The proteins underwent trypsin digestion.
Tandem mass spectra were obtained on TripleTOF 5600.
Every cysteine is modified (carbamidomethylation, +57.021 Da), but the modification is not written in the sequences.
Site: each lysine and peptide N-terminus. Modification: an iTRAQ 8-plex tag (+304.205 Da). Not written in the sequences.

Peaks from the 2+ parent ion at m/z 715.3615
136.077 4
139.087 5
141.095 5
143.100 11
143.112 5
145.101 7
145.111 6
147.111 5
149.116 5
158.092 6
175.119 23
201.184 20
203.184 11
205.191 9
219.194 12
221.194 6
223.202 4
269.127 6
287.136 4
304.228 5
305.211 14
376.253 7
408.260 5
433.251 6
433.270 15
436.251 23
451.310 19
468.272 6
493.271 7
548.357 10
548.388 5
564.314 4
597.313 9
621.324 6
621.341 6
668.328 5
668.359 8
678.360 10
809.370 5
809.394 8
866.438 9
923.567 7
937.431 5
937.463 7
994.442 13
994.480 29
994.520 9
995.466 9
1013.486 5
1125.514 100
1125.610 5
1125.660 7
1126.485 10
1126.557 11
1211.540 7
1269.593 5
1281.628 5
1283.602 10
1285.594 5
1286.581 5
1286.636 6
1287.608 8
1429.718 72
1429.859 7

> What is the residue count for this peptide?
Length: 11 residues.

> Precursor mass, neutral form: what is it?
The neutral mass is 1428.708 Da, from (m/z − 1.00728) × 2.

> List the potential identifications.
MGAGMGFGLER
Confidence: 99%
Runners-up: none in contention

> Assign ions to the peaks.
y1 (175.119), y6 (678.360), y9 (937.463), y10 (994.480), b1 (436.251), b2 (493.271), b3 (564.314), b4 (621.341), b6 (809.394), b8 (1013.486), b9 (1126.557), y1-NH3 (158.092), y2-NH3 (287.136), b8-H2O (995.466), a1 (408.260), p (1429.718), intact tag (305.211)

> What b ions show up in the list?
b1, b2, b3, b4, b6, b8 and b9.